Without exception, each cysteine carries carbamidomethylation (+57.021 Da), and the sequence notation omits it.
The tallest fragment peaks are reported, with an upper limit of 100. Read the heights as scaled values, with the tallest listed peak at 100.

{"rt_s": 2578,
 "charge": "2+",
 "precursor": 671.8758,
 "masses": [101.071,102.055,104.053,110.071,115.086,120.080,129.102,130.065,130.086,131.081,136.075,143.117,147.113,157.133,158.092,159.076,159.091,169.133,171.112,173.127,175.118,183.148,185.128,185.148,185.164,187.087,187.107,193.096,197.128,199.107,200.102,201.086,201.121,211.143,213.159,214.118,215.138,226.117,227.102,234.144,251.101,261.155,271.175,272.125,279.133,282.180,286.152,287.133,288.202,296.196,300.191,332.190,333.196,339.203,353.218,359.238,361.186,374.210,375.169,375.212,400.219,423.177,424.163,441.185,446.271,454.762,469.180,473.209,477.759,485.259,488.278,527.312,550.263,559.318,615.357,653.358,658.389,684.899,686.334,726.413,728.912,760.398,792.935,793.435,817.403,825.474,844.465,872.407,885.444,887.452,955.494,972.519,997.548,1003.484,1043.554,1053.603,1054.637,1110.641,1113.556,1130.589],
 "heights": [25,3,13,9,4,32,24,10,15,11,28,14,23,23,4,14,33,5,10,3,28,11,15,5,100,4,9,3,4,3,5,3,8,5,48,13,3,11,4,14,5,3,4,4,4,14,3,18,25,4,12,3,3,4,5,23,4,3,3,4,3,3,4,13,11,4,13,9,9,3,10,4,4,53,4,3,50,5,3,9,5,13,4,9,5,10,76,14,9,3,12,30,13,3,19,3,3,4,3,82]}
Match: LVSAQWVAEALR - confident, 99%
Formula: C61H99N17O17; Calculated mass: 1341.7405 Da; Precursor mass error: -2.6 ppm; Intensity explained: 63%; Bond coverage: 10 of 11; Order taken from the database: L1-V2
Explained peaks: 175.118: y1 | 288.202: y2 | 359.238: y3 | 488.278: y4 | 559.318: y5 | 658.389: y6 | 844.465: y7 | 972.519: y8 | 1043.554: y9 | 1130.589: y10 | 213.159: b2 | 300.191: b3 | 158.092: y1-NH3 | 271.175: y2-NH3 | 955.494: y8-NH3 | 477.759: y8-H2O++ | 1113.556: y10-NH3 | 282.180: b3-H2O | 353.218: b4-H2O | 185.164: a2 | 131.081: int. SA-CO | 143.117: int. VA-CO | 157.133: int. AL-CO | 159.076: int. SA | 171.112: int. VA | 185.128: int. AL | 187.107: int. VS | 200.102: int. AQ | 201.086: int. AE | 272.125: int. AEA | 286.152: int. WV | 287.133: int. SAQ | 473.209: int. SAQW | 101.071: immonium Q | 102.055: immonium E | 159.091: immonium W

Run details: Sample species: Homo sapiens. Sample details: run type: fraction series; strain: HCCLM3; material: cells; health: hepatocellular carcinoma; method: Q Exactive, data-dependent LC-MS/MS. How were the ions fragmented? By HCD.